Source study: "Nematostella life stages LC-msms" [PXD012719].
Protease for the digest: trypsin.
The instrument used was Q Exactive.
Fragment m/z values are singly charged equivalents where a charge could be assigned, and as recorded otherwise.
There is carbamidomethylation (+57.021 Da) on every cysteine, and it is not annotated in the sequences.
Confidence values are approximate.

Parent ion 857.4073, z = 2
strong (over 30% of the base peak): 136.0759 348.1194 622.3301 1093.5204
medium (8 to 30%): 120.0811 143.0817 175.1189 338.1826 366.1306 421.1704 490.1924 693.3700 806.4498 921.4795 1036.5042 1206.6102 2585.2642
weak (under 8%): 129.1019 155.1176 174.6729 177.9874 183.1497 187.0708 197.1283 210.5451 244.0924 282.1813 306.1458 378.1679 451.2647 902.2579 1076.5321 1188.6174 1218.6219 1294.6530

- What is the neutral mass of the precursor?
  With 1.00728 as the proton mass, (m/z − 1.00728) × 2 = 1712.800 Da.

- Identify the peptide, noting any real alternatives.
  [+43.0058]-VYDSLGDDLAGNLYR, probability 85%

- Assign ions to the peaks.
  175.1189	y1+
338.1826	y2+
451.2647	y3+
622.3301	y5+
693.3700	y6+
806.4498	y7+
921.4795	y8+
1036.5042	y9+
1093.5204	y10+
1206.6102	y11+
143.0817	b1+
306.1458	b2+
421.1704	b3+
490.1924	b4-H2O+
348.1194	internal-YDS-H2O
366.1306	internal-YDS
136.0759	imm Y

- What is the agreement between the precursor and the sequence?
  Taking 857.4076 as the calculated m/z, the error equals -0.3 ppm.

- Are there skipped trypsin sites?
  No missed cleavages.

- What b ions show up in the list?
  b1, b2 and b3.